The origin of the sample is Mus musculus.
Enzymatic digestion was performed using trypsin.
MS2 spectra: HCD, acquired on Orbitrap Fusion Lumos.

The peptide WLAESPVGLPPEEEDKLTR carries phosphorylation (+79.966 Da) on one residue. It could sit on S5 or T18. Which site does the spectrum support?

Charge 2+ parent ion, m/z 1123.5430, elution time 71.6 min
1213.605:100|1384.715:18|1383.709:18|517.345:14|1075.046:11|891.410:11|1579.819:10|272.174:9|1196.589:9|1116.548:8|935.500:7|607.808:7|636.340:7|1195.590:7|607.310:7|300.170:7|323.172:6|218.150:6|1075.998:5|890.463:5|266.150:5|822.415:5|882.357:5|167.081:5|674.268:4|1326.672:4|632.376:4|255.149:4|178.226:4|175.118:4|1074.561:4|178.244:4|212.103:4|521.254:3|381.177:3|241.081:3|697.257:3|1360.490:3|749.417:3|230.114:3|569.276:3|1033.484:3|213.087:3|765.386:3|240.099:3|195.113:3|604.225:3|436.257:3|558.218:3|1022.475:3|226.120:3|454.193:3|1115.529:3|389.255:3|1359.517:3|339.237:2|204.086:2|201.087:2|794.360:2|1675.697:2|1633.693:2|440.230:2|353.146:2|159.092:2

Ion(s) y4 at 517.345, y10 at 1213.605 and y12 at 1383.709: match for S5, no match for T18. S5 bears the modification, and the peptide is WLAES(ph)PVGLPPEEEDKLTR.

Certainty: 0.98
Peak assignments: {"y10": 1213.61, "y12 iso1": 1384.72, "y12": 1383.71, "y4": 517.35, "y14": 1579.82, "a2": 272.17, "y10-NH3": 1196.59, "y9": 1116.55, "b9-H3PO4": 935.50, "y10++ iso1": 607.81, "y10-H2O": 1195.59, "y10++": 607.31, "b2": 300.17, "y7": 890.46, "b8-H3PO4": 822.42, "y11": 1326.67, "y5": 632.38, "y1": 175.12, "precursor-H3PO4++": 1074.56, "b5-H3PO4": 569.28, "b9": 1033.48, "b7-H3PO4": 765.39, "internal PP": 195.11, "y3": 389.26, "internal AE": 201.09, "imm(W)": 159.09}